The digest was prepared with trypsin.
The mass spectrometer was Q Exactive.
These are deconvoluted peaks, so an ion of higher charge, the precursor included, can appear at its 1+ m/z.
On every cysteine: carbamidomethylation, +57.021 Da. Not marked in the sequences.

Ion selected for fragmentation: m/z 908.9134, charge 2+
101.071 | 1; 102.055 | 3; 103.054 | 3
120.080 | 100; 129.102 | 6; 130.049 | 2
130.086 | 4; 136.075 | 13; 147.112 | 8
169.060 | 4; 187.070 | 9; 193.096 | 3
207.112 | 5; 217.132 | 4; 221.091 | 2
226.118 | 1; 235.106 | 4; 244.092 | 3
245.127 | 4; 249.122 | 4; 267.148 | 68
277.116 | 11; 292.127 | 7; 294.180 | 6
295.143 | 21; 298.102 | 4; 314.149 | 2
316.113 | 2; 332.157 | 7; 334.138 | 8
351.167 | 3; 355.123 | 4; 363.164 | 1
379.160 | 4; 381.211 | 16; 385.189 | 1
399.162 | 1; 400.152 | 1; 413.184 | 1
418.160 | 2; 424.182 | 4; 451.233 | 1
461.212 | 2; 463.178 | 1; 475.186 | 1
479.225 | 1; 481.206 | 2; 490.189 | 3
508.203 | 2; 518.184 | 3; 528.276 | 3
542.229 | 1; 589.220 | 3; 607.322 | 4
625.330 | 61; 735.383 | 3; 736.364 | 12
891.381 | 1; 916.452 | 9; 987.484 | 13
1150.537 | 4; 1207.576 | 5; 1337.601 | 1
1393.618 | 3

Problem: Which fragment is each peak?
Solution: {"120.080": "imm. F", "267.148": "a2", "625.330": "y5", "295.143": "b2", "381.211": "y3", "987.484": "y8", "136.075": "imm. Y", "736.364": "y6-NH3", "277.116": "int FE", "916.452": "y7", "187.070": "int EG", "147.112": "y1", "334.138": "int FEG", "332.157": "int PFS", "292.127": "int YQ", "294.180": "y2", "129.102": "y1-H2O", "207.112": "int YA-CO", "1207.576": "y10", "607.322": "y5-H2O", "235.106": "int YA", "249.122": "int FE-CO", "298.102": "int EGE-H2O", "245.127": "int PF", "130.086": "y1-NH3", "217.132": "int PF-CO", "1150.537": "y9", "169.060": "int EG-H2O", "424.182": "b3", "1393.618": "y12", "735.383": "y6-H2O", "102.055": "imm. E", "528.276": "y4", "193.096": "int GY-CO", "244.092": "int GEG", "314.149": "int PFS-H2O", "316.113": "int EGE", "221.091": "int GY", "481.206": "b4", "363.164": "int AYQ", "479.225": "int PFSF", "226.118": "int QP", "101.071": "imm. Q", "463.178": "int FEGE"}

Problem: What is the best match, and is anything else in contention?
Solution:
1. FFEGEGYAYQPFSFK (confident)

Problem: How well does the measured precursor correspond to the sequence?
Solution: -1.2 ppm, based on a calculated m/z of 908.9145.

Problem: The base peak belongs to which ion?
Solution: m/z 120.080 is identified as imm. F, representing the immonium ion of phenylalanine.

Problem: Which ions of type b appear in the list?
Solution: b2, b3 and b4.

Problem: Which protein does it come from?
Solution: V-type proton ATPase subunit a (DASC09_010500, A0AAV5QH69, Saccharomycopsis crataegensis), residues 812 to 826.